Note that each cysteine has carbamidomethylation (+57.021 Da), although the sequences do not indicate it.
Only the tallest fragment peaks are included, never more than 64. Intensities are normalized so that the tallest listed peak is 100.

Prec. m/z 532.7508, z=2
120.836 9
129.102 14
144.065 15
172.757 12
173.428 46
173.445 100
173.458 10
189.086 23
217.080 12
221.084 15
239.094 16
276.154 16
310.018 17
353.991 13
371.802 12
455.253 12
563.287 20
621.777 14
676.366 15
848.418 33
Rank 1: DTGDLGMVEK 90%
Modified residues: none
Elemental formula: C43H73N11O18S
Calculated mass: 1063.4856 Da
Error: +1.4 ppm
Cleavages seen: 4 of 9
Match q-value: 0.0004
Protein's organism: Mus musculus
Precursor neutral mass: 1063.487 Da
Annotated peaks:
120.836 9 unassigned
129.102 14 y(1)-H2O
144.065 15 unassigned
172.757 12 unassigned
173.428 46 unassigned
173.445 100 unassigned
173.458 10 unassigned
189.086 23 a(2)
217.080 12 b(2)
221.084 15 unassigned
239.094 16 unassigned
276.154 16 y(2)
310.018 17 unassigned
353.991 13 unassigned
371.802 12 unassigned
455.253 12 unassigned
563.287 20 y(5)
621.777 14 unassigned
676.366 15 y(6)
848.418 33 y(8)

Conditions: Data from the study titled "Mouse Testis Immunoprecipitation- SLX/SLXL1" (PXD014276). In terms of species, the sample is from Mus musculus. The sample: material: testis lysate; treatment: SLX/SLXL1 antibody immunoprecipitation. Proteins were digested with trypsin. Tandem mass spectra were obtained by HCD.